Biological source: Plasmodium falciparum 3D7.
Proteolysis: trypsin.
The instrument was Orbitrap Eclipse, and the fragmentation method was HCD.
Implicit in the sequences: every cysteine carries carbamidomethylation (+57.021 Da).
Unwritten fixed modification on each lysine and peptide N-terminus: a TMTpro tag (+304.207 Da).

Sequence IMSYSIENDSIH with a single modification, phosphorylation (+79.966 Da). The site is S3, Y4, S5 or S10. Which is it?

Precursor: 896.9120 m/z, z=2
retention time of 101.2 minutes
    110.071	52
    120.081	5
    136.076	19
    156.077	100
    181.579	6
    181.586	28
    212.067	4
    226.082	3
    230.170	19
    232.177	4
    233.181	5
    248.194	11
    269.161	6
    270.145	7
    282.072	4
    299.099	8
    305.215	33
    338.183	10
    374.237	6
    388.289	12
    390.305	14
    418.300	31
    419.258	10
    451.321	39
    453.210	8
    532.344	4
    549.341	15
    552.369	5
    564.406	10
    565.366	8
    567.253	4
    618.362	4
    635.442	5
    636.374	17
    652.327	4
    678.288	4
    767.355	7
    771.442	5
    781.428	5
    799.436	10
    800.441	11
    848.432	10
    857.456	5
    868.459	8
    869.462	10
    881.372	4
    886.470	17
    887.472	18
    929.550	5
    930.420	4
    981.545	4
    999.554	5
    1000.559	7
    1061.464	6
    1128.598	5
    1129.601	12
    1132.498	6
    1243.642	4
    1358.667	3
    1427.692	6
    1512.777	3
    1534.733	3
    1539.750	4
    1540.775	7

b5 at 886.470, b6 at 999.554 and b7 at 1128.598 can be matched with the modification on S10, but not with it on S5. The modification must be on S10, not on Y4, to fit b4 at 799.436, b5 at 886.470 and b6 at 999.554. Putting the modification on S10 matches b3 at 636.374, b4 at 799.436 and b5 at 886.470; putting it on S3 does not. The peptide is IMSYSIENDS[Phospho]IH; the site is S10.

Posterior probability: 99%
Annotated peaks: 110.071 = Imm-H; 136.076 = Imm-Y; 156.077 = y1; 269.161 = y2; 305.215 = cleaved tag; 338.183 = y3-H3PO4; 390.305 = a1; 418.300 = b1; 453.210 = y4-H3PO4; 549.341 = b2; 567.253 = y5-H3PO4; 618.362 = b3-H2O; 636.374 = b3; 771.442 = a4; 781.428 = b4-H2O; 799.436 = b4; 868.459 = b5-H2O; 886.470 = b5; 887.472 = b5 isotope; 981.545 = b6-H2O; 999.554 = b6; 1128.598 = b7